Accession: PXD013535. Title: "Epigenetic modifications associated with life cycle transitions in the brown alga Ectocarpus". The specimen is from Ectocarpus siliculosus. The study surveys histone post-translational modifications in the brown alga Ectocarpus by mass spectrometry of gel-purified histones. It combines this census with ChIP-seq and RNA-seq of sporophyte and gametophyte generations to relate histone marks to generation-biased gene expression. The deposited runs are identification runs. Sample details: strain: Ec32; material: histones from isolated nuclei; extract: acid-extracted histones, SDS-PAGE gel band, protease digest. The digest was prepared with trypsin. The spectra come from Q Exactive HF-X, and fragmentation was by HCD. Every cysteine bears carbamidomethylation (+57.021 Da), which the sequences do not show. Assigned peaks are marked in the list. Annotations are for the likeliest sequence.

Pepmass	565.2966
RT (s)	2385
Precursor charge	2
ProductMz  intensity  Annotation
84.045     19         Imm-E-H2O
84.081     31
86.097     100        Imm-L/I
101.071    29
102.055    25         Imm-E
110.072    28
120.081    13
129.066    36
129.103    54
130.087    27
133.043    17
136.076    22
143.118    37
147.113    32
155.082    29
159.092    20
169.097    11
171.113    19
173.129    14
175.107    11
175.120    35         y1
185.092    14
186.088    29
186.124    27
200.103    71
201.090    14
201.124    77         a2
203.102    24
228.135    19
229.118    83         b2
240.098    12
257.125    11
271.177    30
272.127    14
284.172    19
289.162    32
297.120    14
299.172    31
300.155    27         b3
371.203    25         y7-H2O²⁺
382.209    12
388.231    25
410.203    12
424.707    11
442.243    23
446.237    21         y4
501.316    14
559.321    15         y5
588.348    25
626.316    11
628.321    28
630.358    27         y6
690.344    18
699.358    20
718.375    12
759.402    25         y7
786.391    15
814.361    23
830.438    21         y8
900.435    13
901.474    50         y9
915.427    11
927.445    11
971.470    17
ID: VEAAEALAAER
Match confidence: 0.99
Mods: none
Precursor error: +1.0 ppm
Explained intensity: 33%
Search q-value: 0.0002
Protein match: Uncharacterized protein (Esi_0027_0136, D7FUG1)
Residues: 1046-1056
Species: Ectocarpus siliculosus
Order not fixed by the main ion series: V1-E2, A8-E10